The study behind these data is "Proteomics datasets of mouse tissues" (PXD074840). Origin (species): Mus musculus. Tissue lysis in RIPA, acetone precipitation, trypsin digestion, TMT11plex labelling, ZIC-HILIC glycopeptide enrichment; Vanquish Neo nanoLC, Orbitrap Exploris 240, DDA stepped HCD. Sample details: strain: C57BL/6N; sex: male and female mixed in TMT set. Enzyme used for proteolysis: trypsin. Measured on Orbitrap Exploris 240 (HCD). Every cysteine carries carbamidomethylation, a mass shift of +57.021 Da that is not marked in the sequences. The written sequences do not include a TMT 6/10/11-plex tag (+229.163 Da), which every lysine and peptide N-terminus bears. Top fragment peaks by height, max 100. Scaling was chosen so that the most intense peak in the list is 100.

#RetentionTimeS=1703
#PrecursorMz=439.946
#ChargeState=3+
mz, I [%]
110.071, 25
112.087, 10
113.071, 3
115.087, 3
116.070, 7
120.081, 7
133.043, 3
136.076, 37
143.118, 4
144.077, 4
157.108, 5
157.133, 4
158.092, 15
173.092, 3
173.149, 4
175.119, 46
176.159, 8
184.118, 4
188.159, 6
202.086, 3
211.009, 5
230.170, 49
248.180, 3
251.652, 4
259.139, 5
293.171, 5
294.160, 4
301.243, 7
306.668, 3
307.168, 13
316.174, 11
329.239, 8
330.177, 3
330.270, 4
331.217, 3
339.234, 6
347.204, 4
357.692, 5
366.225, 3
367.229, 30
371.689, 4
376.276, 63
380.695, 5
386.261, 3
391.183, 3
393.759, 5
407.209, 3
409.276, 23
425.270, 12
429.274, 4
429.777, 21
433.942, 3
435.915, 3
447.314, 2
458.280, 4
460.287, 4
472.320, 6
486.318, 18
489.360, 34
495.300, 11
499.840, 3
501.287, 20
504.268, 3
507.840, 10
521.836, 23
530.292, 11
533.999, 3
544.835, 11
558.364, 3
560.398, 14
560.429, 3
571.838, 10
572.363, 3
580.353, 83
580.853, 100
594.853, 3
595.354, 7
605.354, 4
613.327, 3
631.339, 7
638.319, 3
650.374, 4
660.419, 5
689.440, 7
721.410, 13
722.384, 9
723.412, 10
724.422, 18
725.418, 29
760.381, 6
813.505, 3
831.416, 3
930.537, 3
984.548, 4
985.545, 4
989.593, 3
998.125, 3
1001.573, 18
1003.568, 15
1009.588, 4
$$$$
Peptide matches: {"VGDKIATR": "99%"}
Formula: C52[13C]8H106N14[15N]2O16 | Calculated monoisotopic mass: 1316.8182 Da | Share of listed intensity explained: 26% | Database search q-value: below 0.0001 | Species: Mus musculus | Residues the ladder does not order: none
Peak identities: {"y1": 175.12, "y3": 347.20, "y4": 460.29, "y5(2+)": 409.28, "y7": 989.59, "y7(2+)": 495.30, "b1": 329.24, "b2": 386.26, "b3": 501.29, "b4(2+)": 429.78, "b5(2+)": 486.32, "b6(2+)": 521.84, "b7(2+)": 572.36, "y1-H2O": 157.11, "y1-NH3": 158.09, "y2-NH3": 259.14, "y3-NH3": 330.18, "y6-NH3(2+)": 458.28, "a1": 301.24, "precursor-H2O(3+)": 433.94, "imm R-NH3": 112.09, "whole tag": 230.17}